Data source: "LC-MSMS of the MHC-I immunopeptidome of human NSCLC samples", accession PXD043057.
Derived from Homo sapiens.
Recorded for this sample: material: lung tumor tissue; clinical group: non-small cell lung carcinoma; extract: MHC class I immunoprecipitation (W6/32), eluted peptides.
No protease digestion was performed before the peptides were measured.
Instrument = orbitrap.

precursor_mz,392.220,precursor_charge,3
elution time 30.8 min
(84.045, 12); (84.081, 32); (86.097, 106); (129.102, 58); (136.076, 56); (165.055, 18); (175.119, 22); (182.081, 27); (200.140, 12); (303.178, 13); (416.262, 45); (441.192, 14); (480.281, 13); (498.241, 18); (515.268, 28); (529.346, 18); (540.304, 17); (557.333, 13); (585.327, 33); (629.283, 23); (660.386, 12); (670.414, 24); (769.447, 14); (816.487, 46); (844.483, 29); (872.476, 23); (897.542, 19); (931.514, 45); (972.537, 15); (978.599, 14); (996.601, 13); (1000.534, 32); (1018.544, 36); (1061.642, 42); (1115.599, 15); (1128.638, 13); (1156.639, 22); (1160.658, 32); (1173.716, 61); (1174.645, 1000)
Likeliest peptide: SRDRMILQR
Probability correct: 0.99
Modified residues: none
Formula: C47H87N19O14S
Calculated monoisotopic mass: 1173.6401 Da
Matched intensity: 71%
Bond coverage: 7 of 8
Protein: Fizzy-related protein homolog (FZR1, Q9UM11)
Taxon: Homo sapiens
Residues whose order the peaks leave open: S1-R2
Peak labels:
(84.045, 12) Imm-Q-NH3; (84.081, 32) unknown; (86.097, 106) Imm-L/I; (129.102, 58) unknown; (136.076, 56) unknown; (165.055, 18) unknown; (175.119, 22) y1; (182.081, 27) unknown; (200.140, 12) unknown; (303.178, 13) y2; (416.262, 45) y3; (441.192, 14) unknown; (480.281, 13) unknown; (498.241, 18) b4-NH3; (515.268, 28) b4; (529.346, 18) y4; (540.304, 17) unknown; (557.333, 13) unknown; (585.327, 33) unknown; (629.283, 23) b5-NH3; (660.386, 12) y5; (670.414, 24) unknown; (769.447, 14) unknown; (816.487, 46) y6; (844.483, 29) a7; (872.476, 23) b7; (897.542, 19) unknown; (931.514, 45) y7; (972.537, 15) a8; (978.599, 14) unknown; (996.601, 13) unknown; (1000.534, 32) b8; (1018.544, 36) unknown; (1061.642, 42) unknown; (1115.599, 15) unknown; (1128.638, 13) unknown; (1156.639, 22) unknown; (1160.658, 32) unknown; (1173.716, 61) unknown; (1174.645, 1000) precursor